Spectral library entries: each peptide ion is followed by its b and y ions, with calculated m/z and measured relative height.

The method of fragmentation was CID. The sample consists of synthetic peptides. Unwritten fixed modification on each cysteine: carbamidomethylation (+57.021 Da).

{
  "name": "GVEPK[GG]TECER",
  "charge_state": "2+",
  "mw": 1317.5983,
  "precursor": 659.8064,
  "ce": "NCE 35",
  "m_z": [464.1922,508.2293,517.2402,572.7506,581.7615,593.2348,625.3304,694.2825,1033.4731],
  "height": [200,200,10000,2900,600,200,100,500,900],
  "ann": ["y3","b8++","y7++","b9++","y8++","y4","b5","y5","y7"]
}

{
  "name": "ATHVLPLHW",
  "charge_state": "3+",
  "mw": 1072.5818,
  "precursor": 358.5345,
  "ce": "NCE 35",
  "m_z": [173.0921,205.0972,261.6554,276.6501,310.1510,333.1921,342.1561,409.2194,435.2532,451.2558,455.2401,501.7796,522.3035,552.2929],
  "height": [220,439,7471,7471,769,220,330,659,549,769,659,1648,2417,10000],
  "ann": ["b2","y1","b5++","y4++","b3","y5++","y2","b4","b8++","y7++","y3","y8++","b5","y4"]
}

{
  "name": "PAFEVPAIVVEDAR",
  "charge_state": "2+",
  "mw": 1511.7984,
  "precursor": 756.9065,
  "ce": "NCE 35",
  "m_z": [246.1561,316.1656,445.2082,490.2256,544.2766,589.2940,641.3293,688.3624,712.3665,801.4465,825.4505,872.4836,924.5189,969.5364,1023.5873,1068.6047,1197.6473,1267.6569,1344.7158],
  "height": [200,400,1500,100,3201,300,100,600,100,200,300,200,200,10000,100,1000,400,200,400],
  "ann": ["y2","b3","b4","y4","b5","y5","b6","y6","b7","y7","b8","y8","b9","y9","b10","y10","y11","b12","y12"]
}

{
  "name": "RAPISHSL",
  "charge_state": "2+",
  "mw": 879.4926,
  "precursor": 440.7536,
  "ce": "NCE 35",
  "m_z": [219.1339,228.1455,331.6903,356.1928,362.7030,375.2063,525.3143,653.3617,662.3733,724.3988],
  "height": [900,100,3501,400,700,10000,1700,200,2100,100],
  "ann": ["y2","b2","b6++","y3","y7++","b7++","b5","y6","b6","y7"]
}